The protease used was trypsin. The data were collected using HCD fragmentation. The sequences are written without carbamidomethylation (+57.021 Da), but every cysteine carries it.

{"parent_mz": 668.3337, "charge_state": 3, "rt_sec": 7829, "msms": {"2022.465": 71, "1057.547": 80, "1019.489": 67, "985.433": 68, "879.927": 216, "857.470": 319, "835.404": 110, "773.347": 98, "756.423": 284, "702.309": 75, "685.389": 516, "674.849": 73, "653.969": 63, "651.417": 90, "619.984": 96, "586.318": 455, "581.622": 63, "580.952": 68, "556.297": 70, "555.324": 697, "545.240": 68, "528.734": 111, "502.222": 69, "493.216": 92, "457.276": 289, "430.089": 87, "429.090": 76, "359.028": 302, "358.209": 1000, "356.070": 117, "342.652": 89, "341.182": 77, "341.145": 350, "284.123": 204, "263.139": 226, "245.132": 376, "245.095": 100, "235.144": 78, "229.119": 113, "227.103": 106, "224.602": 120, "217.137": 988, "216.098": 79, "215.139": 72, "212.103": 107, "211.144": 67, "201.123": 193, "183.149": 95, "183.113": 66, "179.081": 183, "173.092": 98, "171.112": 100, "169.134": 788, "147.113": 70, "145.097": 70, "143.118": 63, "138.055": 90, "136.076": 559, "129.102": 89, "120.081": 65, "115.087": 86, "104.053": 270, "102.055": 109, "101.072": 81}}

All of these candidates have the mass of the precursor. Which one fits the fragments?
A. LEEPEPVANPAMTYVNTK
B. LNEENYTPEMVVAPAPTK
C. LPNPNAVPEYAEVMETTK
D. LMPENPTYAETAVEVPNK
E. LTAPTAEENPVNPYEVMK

Choice D (LMPENPTYAETAVEVPNK). Tally of matched b and y ions: 1 for A, 1 for B, 2 for C, 10 for D and 3 for E.

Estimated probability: 99%
Fragment annotation: y3 (358.209), a2 (217.137), immonium Y (136.076), y6 (685.389), y5 (586.318), b2 (245.132), internal-PEN (341.145), y8 (857.470), y4 (457.276), y7 (756.423), immonium M (104.053), y16²⁺ (879.927), internal-VE-CO (201.123), internal-VE (229.119), immonium E (102.055), internal-NP (212.103), internal-PE (227.103), internal-AV (171.112), internal-TA (173.092), y1-H2O (129.102), y10 (1057.547), y3-NH3 (341.182), internal-PENPTY (702.309), y1 (147.113), internal-TA-CO (145.097), internal-AV-CO (143.118)